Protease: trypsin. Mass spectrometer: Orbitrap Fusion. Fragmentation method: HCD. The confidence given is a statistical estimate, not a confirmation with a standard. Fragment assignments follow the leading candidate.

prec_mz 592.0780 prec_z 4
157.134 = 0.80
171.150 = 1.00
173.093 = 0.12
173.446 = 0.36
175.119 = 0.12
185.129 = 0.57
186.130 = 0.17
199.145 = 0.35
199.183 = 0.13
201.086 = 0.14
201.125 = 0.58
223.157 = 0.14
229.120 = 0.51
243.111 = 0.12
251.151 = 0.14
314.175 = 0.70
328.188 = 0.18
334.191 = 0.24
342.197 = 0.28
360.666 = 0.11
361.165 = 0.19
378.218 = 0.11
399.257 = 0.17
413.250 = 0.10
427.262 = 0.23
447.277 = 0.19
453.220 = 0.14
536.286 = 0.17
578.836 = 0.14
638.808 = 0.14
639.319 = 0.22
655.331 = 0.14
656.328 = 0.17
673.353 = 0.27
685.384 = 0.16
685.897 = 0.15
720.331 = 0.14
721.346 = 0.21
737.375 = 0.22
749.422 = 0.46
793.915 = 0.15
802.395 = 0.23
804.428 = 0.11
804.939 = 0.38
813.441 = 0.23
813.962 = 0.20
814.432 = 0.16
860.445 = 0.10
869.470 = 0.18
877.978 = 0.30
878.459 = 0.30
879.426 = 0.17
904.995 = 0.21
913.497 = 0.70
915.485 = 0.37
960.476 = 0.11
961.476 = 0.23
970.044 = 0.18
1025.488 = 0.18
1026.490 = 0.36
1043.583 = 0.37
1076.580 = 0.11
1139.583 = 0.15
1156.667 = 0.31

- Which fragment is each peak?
  171.150 a2, 913.497 y16^2, 314.175 b3, 201.125 internal DL-28, 229.120 internal DL, 749.422 y13^2, 804.939 y14-17^2, 1043.583 y8, 915.485 y7, 199.145 b2, 1156.667 y9, 877.978 y15^2, 673.353 y5, 427.262 b4, 802.395 y6, 904.995 y16-17^2, 869.470 y15-17^2, 970.044 y17^2, 656.328 y5-17, 536.286 y4, 685.384 y11^2, 578.836 y9^2, 243.111 internal NQ

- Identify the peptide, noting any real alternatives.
  VVDLIAEQGANVIKLEHNQFK [secure]

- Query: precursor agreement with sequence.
  By calculation the m/z is 592.0773, which means an error of +1.2 ppm.

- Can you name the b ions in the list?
  b2, b3 and b4.